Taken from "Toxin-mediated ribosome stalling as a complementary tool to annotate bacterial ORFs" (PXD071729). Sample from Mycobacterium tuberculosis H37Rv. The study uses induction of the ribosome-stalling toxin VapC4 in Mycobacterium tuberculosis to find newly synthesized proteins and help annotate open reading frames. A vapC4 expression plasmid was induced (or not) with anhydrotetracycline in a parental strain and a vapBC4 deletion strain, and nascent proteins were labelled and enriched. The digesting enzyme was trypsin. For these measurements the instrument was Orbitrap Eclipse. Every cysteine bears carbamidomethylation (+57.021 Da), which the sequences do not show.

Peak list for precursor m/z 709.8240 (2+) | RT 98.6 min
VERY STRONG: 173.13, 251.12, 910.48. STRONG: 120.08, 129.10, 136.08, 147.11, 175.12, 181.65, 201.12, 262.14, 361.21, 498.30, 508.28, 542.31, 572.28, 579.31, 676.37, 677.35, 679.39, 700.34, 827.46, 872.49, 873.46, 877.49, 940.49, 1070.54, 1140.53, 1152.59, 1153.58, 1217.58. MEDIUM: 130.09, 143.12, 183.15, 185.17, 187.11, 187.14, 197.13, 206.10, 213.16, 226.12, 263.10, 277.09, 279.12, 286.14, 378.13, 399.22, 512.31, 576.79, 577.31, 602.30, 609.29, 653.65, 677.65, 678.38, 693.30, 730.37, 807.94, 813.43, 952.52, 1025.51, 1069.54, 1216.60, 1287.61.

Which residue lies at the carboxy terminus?
R = arginine.

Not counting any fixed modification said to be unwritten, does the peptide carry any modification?
No.

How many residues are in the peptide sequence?
11 residues.

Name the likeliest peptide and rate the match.
1) MFDDPLQFYSR (confident, 99%)

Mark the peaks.
immonium F: 120.08
immonium Y: 136.08
y(1)+: 175.12
a(2)+: 251.12
b(2)+: 279.12
FDD internal: 378.13
y(4)+: 572.28
y(5)+: 700.34
y(6)+: 813.43
y(7)+: 910.48
y(8)+: 1025.51
y(9)+: 1140.53
y(10)+: 1287.61
Probable co-eluting peptide: TVM[Oxidation]ENFVAFVDK, 2+, precursor 708.35. Ions: y(1)+ 147.11, b(2)+ 201.12, y(2)+ 262.14, y(3)+ 361.21, y(4)+ 508.28, y(5)+ 579.31, y(6)+ 678.38